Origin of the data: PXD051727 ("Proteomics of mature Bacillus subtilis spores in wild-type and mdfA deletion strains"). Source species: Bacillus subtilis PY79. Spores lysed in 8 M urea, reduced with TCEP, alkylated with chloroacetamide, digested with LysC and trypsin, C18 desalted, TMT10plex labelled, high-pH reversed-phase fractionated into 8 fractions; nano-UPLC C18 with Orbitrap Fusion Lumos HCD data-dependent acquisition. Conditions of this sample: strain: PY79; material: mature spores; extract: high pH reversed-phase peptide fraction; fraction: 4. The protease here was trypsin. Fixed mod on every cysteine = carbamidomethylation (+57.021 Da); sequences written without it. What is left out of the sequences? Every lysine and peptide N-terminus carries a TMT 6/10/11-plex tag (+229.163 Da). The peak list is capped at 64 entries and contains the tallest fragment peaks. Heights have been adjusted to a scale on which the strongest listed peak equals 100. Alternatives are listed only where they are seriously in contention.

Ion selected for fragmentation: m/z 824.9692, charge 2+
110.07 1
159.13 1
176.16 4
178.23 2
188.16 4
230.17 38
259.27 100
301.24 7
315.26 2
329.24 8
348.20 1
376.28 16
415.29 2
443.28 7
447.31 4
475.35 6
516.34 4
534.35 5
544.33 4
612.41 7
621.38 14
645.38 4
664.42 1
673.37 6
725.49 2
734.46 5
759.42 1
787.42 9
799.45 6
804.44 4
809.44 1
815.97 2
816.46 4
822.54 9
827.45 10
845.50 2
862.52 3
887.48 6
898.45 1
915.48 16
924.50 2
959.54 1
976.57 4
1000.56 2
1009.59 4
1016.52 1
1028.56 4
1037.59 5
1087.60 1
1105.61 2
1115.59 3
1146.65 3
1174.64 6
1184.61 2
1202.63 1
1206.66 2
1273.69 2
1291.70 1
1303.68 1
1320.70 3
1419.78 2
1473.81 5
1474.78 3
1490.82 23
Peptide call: VNTENQISSAK (prob. 0.99)
Mods: only the fixed ones; Formula: C64[13C]8H123N17[15N]2O24; Monoisotopic mass: 1647.9197 Da; Mass error: +2.5 ppm; Share of listed intensity explained: 47%; Bond coverage: 10 of 10; Protein match: Probable fructose-bisphosphate aldolase (fbaA, P13243); Organism: Bacillus subtilis; Specificity: one end was not made by the enzyme; Stretches of unproven order: none
Fragment assignments: tag ion 230.17; a1 301.24; b1 329.24; y1 376.28; a2 415.29; b2 443.28; y2 447.31; a3 516.34; y3 534.35; b3 544.33; y4 621.38; a4 645.38; b4 673.37; y5 734.46; a5 759.42; b5 787.42; parent-H2O++ 815.97; parent-NH3++ 816.46; y6-NH3 845.50; y6 862.52; a6 887.48; b6-NH3 898.45; b6 915.48; y7-NH3 959.54; y7 976.57; a7 1000.56; b7 1028.56; y8-H2O 1087.60; y8 1105.61; b8 1115.59; b9-H2O 1184.61; b9 1202.63; y9 1206.66; y10-NH3 1303.68; y10 1320.70